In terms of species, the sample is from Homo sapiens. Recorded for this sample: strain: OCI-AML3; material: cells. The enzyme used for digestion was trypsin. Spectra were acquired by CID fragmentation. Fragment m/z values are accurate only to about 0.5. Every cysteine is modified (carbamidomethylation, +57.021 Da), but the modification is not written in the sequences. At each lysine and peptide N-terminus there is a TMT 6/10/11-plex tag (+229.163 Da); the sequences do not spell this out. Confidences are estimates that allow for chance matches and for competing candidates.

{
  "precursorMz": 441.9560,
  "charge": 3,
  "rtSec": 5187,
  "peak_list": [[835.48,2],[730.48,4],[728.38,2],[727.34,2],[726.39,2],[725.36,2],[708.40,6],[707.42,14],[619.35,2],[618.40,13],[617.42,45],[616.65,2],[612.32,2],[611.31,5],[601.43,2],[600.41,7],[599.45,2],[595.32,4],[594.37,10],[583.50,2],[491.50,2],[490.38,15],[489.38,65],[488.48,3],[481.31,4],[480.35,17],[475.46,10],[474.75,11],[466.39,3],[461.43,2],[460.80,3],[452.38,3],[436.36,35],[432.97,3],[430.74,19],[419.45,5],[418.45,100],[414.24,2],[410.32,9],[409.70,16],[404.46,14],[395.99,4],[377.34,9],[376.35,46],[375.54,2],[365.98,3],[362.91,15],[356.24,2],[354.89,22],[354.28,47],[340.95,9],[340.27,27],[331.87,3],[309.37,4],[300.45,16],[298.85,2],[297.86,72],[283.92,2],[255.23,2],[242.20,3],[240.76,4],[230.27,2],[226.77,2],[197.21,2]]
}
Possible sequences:
1. LHNLQIK, probability 0.99
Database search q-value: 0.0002; Source protein: T-lymphocyte activation antigen CD86 (CD86, P42081); Protein positions: 97-103; Taxon: Homo sapiens
Explained peaks:
240.76,b2++
297.86,b3++
309.37,y3++
354.28,b4++
365.98,y4++
376.35,y1
377.34,y1 13C
418.45,b5++
436.36,p-H2O+++
452.38,a2
474.75,b6++
480.35,b2
481.31,b2 13C
489.38,y2
490.38,y2 13C
594.37,b3
595.32,b3 13C
599.45,y3-H2O
600.41,y3-NH3
601.43,y3-NH3 13C
617.42,y3
618.40,y3 13C
707.42,b4
708.40,b4 13C
730.48,y4
835.48,b5